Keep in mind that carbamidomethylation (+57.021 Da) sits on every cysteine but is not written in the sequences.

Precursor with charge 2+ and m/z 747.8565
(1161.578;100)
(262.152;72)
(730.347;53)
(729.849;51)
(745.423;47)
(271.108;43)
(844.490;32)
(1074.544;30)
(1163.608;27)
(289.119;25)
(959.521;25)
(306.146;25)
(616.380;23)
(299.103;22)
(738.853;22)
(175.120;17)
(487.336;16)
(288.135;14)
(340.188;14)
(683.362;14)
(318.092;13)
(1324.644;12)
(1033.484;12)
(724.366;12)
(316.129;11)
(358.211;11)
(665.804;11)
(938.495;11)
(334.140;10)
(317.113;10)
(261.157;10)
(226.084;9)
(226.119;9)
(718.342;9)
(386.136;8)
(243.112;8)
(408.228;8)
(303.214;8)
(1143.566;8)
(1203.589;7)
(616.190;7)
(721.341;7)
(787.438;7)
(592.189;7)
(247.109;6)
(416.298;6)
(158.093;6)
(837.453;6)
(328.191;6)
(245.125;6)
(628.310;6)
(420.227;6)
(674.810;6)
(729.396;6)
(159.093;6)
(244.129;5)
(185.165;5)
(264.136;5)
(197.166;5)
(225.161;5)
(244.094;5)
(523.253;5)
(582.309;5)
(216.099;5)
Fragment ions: 303.21: y2 +RK, 416.30: y3 +L, 487.34: y4 +A, 616.38: y5 +E, 745.42: y6 +E, 844.49: y7 +V, 959.52: y8 +D, 1074.54: y9 +D, 1161.58: y10 +S, 1324.64: y11 +Y, 334.14: b2 +[Acetyl]-QY, 674.81: b11++, 1143.57: y10-H2O, 316.13: b2-H2O, 317.11: b2-NH3, 665.80: b11-H2O++, 306.15: a2, 738.85: precursor-H2O++, 318.09: internal-SDD
Best match: [Acetyl]-QYSDDVEEALRK (moderate, 80%); else something else (very weak, 20%)

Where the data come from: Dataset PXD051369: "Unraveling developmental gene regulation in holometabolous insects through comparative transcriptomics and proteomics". The biological material was derived from Bombyx mori. Experimental condition: material: whole animal; time: pupa, day 3 post-pupation; stage: pupa. Cleaved with trypsin. The mass spectrometer used was Orbitrap Exploris 480, with HCD as the fragmentation method.